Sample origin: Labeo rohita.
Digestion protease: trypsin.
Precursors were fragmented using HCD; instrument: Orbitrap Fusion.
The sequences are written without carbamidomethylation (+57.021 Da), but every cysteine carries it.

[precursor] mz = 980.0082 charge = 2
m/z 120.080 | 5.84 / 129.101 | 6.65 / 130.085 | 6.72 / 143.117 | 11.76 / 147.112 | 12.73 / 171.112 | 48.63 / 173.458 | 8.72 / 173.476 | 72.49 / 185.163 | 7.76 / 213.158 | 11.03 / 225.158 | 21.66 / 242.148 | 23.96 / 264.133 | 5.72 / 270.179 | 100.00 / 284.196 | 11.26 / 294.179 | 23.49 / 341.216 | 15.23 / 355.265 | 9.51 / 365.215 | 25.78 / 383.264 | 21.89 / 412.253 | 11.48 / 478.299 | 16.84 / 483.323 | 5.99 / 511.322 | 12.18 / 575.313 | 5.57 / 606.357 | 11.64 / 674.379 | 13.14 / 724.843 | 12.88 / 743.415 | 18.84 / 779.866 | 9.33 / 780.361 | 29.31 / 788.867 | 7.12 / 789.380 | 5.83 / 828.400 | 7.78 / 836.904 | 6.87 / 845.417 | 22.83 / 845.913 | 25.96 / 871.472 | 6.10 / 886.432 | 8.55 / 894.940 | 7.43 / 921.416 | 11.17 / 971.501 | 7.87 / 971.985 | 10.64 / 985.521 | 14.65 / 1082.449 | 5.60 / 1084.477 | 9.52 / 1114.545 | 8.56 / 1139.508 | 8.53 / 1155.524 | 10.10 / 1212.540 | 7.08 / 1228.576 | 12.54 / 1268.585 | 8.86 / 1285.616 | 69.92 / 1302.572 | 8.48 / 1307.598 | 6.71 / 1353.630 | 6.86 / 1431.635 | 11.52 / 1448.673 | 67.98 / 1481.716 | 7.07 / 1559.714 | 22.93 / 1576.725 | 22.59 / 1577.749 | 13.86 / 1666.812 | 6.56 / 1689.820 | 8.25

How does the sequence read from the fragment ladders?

The uncharged mass of the precursor at m/z 980.0082 (2+) is 1958.002 Da.

y ions read from the C-terminal end; the starting point is water plus a proton (19.018):
y1 147.112: +128.094 = K
y2 294.179: +147.067 = F
y3 365.215: +71.036 = A
y4 478.299: +113.084 = L/I
y5 606.357: +128.058 = Q
y6 743.415: +137.058 = H
y7 871.472: +128.057 = Q
y8 985.521: +114.049 = N
y9 1114.545: +129.024 = E
y11 1285.616: +171.071 = maybe G + N; order not shown
y12 1448.673: +163.057 = Y
y13 1576.725: +128.052 = Q
y14 1689.820: +113.095 = L/I
MH+ minus the last y ion: 269.19 = maybe L/I + R; order not shown

b series, read from the N-terminus, starting from a proton (1.007):
b2 171.112: +170.105 = maybe A + V, or G + L/I; order not shown
b3 270.179: +99.067 = V
b4 383.264: +113.085 = L/I
b5 511.322: +128.058 = Q
b6 674.379: +163.057 = Y
b? 1353.630: +679.251 = an unassigned stretch

Sequence with mass gaps: <gap 170.105>VLQY<gap 171.071>ENQHQLAFK. Any L could be I.

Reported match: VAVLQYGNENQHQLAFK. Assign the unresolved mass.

- VA: calculated 170.106, observed 170.105
- GN: calculated 171.064, observed 171.071
Calculated mass 1958.001 Da; observed 1958.002 Da.

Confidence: very high, 99%
Fragment assignments: 120.080 is Imm-F, 129.101 is y1-H2O, 130.085 is y1-NH3, 143.117 is a2, 147.112 is y1, 171.112 is b2, 185.163 is internal VL-CO, 213.158 is internal VL, 242.148 is internal LQ, 270.179 is b3, 284.196 is internal AVL, 294.179 is y2, 341.216 is internal VLQ, 355.265 is a4, 365.215 is y3, 383.264 is b4, 412.253 is internal AVLQ, 478.299 is y4, 483.323 is a5, 511.322 is b5, 606.357 is y5, 674.379 is b6, 724.843 is y12++, 743.415 is y6, 779.866 is y13-H2O++, 780.361 is y13-NH3++, 788.867 is y13++, 789.380 is b14-NH3++, 836.904 is y14-NH3++, 845.417 is y14++, 845.913 is y14++ isotope, 871.472 is y7, 886.432 is y15-NH3++, 894.940 is y15++, 971.501 is parent-NH3++, 985.521 is y8, 1114.545 is y9, 1268.585 is y11-NH3, 1285.616 is y11, 1353.630 is b12, 1431.635 is y12-NH3, 1448.673 is y12, 1481.716 is b13, 1559.714 is y13-NH3, 1576.725 is y13, 1577.749 is b14-NH3, 1689.820 is y14